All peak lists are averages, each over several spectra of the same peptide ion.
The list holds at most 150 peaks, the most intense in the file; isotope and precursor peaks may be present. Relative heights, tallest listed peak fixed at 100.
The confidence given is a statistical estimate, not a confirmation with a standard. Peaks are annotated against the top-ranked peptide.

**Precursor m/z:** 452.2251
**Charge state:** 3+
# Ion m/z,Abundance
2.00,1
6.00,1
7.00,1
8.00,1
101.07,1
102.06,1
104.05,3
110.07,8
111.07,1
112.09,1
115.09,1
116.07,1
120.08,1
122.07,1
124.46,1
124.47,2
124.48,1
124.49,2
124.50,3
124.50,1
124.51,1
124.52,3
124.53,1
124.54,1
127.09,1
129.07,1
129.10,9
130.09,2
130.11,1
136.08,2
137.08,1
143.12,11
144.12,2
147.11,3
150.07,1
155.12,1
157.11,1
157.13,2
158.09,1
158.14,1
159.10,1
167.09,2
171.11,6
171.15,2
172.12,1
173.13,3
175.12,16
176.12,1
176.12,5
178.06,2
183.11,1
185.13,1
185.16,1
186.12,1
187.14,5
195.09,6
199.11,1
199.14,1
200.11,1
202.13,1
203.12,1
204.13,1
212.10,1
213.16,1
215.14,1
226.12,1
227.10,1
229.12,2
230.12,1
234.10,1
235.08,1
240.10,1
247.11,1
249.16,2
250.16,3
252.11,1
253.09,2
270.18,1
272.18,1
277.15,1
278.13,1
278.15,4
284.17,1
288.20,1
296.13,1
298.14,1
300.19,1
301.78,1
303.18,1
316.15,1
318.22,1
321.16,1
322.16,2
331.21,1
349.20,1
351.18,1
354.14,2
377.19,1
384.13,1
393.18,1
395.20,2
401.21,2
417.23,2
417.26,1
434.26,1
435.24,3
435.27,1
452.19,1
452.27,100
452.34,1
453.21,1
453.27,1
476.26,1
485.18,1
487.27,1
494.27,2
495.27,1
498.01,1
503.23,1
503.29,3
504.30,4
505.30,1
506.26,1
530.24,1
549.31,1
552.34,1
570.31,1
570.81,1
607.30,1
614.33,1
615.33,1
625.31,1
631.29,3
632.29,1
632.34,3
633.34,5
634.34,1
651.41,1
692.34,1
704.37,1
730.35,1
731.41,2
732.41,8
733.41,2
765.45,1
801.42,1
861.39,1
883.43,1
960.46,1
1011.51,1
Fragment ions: y1 +K (147.11) | y2 +M (278.15) | y3 +D (393.18) | y4 +H (530.24) | y5 +T (631.29) | y5(2+) (316.15) | y6 +V (730.35) | y7 +M (861.39) | y8 +V (960.46) | b2 +GH (195.09) | b3 +T (296.13) | b4 +V (395.20) | b5 +V (494.27) | b6 +M (625.31) | y1-H2O (129.10) | y1-NH3 (130.09) | b3-H2O (278.13) | b4-H2O (377.19) | b5-H2O (476.26) | b6-H2O (607.30) | a2 (167.09) | TVV internal (300.19) | THD internal (354.14) | HDM internal (384.13) | VTHD internal (453.21) | THDM internal (485.18) | immonium M (104.05) | immonium H (110.07) | immonium H iso1 (111.07) | y1-H2O iso1 (130.11) | b5 iso1 (495.27) | y5 iso1 (632.29)
Putative IDs:
1. GHTVVMVTHDMK | 99%
Modifications: none | Chemical formula: C57H95N17O17S2 | Order not shown by the fragments: G1-H2

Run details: The analysed material came from Escherichia coli. Fragmentation technique: HCD.